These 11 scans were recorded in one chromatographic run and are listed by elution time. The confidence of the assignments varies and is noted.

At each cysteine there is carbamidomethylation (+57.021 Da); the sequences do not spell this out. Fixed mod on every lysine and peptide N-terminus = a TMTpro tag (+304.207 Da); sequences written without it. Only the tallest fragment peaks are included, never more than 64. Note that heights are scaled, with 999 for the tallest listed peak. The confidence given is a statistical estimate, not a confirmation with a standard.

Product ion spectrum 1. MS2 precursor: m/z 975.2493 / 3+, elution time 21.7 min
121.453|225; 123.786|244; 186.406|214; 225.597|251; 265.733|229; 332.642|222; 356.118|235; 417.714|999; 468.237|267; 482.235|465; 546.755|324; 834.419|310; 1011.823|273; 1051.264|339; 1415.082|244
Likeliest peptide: EAEEAGKPRLLITAAVSAGK, 0.60
Observed mass: 2922.726 Da
Fragment matches: b5 at 834.419

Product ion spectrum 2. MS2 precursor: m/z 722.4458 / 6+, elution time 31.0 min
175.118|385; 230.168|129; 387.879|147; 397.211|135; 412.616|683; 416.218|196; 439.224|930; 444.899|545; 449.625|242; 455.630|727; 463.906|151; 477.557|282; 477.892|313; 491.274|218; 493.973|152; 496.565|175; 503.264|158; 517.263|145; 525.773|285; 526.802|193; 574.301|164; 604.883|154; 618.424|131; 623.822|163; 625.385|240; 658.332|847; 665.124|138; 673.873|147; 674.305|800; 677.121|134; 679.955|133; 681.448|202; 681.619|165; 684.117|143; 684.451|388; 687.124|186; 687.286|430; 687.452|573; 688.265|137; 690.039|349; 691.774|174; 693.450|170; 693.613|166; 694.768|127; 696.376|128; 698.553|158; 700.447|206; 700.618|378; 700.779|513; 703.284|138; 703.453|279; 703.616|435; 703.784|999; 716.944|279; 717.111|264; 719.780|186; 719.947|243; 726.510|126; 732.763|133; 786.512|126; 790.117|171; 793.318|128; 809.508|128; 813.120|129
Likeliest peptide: unknown
Observed mass: 4328.631 Da

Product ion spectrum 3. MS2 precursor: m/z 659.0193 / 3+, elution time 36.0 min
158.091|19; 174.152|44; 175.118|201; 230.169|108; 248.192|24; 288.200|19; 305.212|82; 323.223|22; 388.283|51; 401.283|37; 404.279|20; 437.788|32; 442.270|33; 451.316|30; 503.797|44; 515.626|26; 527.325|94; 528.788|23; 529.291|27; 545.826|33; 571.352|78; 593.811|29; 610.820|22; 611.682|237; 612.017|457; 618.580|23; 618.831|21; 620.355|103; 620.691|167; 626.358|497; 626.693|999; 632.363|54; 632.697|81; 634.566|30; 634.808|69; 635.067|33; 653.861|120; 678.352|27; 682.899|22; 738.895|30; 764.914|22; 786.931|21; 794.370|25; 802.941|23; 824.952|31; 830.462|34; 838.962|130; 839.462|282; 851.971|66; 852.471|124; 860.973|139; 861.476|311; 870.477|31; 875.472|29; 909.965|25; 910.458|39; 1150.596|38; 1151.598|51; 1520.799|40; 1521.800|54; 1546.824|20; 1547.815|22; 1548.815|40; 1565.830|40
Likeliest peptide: HKSETDTS(ph)LIR, 0.65; else HKSETDT(ph)SLIR, 0.20
Same sequence; the site is what is uncertain.
Observed mass: 1974.036 Da
Fragment matches (top candidate): y1-NH3 at 158.091; y1 at 175.118; y2 at 288.200; intact tag at 305.212; y3 at 401.283; b2++ at 437.788; b1 at 442.270; b4++ at 545.826; y5-H3PO4 at 571.352; prec-H3PO4+++ at 626.358; prec-H3PO4+++ M+1 at 626.693; b6++ at 653.861; b8-H3PO4++ at 738.895; b10-H3PO4++ at 851.971; b10-H3PO4++ M+1 at 852.471

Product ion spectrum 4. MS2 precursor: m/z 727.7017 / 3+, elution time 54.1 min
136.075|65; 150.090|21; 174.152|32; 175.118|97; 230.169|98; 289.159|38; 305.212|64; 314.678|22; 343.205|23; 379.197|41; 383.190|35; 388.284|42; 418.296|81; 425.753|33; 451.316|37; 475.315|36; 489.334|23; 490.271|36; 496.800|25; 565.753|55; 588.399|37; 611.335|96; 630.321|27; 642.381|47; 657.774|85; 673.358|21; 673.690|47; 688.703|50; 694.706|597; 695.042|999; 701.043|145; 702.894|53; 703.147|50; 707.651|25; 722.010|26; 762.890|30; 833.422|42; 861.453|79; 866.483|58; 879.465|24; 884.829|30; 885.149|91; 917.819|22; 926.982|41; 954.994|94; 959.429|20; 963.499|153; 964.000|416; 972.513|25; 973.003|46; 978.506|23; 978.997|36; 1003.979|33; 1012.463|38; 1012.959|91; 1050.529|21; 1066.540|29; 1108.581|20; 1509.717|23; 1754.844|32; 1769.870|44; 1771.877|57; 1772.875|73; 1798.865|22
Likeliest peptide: LAS(ph)TSDIEEKENR selected as M+1, 0.90
Theoretical neutral mass: 2179.1019 Da; Share of listed intensity explained: 45%; Observed mass: 2180.083 Da (M+1 peak)
Fragment matches: y1 at 175.118; y2 at 289.159; intact tag at 305.212; b1 at 418.296; y4++ at 425.753; b2 at 489.334; y5++ at 490.271; y7++ at 611.335; prec-H3PO4+++ at 694.706; prec-H3PO4+++ M+1 at 695.042; y10++ at 762.890; b6-H3PO4 at 861.453; b6 at 959.429; y6 at 1108.581

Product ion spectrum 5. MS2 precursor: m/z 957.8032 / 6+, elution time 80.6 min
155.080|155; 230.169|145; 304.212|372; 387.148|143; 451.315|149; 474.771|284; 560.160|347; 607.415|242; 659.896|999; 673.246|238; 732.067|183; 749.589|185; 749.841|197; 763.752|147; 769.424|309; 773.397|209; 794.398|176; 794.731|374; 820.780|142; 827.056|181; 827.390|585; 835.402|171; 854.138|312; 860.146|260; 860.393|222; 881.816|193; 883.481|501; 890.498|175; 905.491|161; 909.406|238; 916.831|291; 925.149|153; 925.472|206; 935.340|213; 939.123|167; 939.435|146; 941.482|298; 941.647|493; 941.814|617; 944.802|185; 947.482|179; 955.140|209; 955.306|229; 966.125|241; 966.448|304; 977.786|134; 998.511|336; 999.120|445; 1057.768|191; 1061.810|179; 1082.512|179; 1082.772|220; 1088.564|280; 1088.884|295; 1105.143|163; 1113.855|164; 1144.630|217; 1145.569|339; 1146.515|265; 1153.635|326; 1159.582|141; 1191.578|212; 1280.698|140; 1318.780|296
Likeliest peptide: unknown
Observed mass: 5740.776 Da

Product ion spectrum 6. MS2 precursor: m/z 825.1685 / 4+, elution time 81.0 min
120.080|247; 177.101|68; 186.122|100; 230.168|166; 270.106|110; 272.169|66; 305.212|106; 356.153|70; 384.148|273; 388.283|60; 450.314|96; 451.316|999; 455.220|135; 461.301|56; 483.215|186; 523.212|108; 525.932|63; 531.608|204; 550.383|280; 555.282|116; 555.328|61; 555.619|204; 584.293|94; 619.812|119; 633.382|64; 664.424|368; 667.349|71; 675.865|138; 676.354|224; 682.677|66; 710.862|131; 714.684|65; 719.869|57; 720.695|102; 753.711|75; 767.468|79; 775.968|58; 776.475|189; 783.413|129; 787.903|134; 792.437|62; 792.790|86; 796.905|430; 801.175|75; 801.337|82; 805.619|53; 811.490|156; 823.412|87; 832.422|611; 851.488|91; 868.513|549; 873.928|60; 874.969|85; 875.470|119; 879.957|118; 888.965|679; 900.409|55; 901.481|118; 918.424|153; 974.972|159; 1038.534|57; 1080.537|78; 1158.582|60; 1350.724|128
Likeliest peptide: unidentified
Observed mass: 3296.645 Da

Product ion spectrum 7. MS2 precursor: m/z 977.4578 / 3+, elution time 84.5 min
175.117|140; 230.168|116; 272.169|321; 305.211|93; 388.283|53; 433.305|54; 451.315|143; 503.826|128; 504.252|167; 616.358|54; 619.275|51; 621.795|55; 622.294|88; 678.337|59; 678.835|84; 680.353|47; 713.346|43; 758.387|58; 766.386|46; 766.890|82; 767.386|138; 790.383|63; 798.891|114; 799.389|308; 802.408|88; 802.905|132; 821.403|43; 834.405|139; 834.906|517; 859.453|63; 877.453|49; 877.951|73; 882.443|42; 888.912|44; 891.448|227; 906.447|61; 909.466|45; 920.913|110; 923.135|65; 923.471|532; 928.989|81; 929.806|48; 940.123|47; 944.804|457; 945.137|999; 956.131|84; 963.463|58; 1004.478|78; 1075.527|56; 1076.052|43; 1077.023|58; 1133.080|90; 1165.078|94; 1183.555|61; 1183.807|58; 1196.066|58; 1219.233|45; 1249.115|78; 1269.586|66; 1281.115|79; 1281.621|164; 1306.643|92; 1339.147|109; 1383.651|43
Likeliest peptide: unknown
Observed mass: 2929.352 Da

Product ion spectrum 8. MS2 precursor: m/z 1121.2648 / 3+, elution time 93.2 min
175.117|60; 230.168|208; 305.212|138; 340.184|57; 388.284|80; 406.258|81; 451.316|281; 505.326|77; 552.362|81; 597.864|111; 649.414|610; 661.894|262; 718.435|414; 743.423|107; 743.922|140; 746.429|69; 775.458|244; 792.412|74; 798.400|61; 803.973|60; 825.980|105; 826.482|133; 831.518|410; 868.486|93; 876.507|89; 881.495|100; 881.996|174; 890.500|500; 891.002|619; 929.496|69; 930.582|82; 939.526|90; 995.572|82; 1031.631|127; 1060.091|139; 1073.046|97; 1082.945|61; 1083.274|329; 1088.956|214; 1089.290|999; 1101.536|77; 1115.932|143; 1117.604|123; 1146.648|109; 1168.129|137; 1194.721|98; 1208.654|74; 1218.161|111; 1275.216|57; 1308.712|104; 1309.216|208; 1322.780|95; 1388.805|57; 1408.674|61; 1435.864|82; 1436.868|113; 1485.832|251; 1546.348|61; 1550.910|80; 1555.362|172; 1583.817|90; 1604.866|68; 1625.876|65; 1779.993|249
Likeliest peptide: no reliable match
Observed mass: 3360.773 Da

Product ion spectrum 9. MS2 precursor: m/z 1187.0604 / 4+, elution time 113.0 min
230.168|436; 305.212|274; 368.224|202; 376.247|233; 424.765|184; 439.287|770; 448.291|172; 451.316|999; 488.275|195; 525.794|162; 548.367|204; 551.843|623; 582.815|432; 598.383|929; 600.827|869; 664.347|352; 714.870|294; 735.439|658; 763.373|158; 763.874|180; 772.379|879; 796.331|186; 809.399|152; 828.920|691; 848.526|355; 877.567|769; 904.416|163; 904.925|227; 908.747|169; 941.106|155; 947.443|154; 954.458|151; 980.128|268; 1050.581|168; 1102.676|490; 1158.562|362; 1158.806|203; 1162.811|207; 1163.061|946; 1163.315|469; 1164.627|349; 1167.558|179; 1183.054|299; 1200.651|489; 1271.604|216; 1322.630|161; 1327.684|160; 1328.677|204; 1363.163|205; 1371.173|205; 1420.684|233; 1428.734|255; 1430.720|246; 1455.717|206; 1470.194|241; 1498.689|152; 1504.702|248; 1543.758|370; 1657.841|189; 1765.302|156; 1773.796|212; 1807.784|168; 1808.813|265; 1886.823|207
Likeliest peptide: no reliable match
Observed mass: 4744.212 Da

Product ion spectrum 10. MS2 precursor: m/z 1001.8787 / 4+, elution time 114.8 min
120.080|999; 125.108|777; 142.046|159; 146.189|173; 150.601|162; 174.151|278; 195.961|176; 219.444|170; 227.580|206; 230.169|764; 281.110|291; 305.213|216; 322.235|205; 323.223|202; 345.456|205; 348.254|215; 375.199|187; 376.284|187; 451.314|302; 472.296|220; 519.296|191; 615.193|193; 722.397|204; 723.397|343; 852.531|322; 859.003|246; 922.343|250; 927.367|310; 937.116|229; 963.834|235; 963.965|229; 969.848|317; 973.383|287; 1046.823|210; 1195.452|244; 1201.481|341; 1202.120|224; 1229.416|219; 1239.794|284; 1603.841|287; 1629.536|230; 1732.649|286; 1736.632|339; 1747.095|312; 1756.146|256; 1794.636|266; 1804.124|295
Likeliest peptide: no confident match
Observed mass: 4003.486 Da

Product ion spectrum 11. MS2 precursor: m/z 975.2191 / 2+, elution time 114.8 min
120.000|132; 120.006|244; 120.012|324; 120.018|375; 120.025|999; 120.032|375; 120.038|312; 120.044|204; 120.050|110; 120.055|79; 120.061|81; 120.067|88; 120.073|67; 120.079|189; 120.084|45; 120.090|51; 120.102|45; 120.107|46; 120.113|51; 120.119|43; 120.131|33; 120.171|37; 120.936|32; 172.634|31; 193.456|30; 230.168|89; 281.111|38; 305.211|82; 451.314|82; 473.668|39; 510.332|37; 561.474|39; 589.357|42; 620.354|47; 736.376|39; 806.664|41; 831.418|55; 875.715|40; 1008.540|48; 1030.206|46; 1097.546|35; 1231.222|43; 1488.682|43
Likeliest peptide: no peptide assigned
Observed mass: 1948.424 Da

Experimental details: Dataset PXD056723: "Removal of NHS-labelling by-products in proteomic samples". Species in the dataset: Homo sapiens and Bos taurus. The sample: strain: Expi293; material: cell line tryptic peptides; treatment: pooled quench conditions; extract: phosphopeptide enriched (Zr IMAC); pooled channels: Tris, hydroxylamine, methylamine quench. Digest: trypsin. Spectra were acquired by HCD fragmentation; the instrument was Orbitrap Ascend.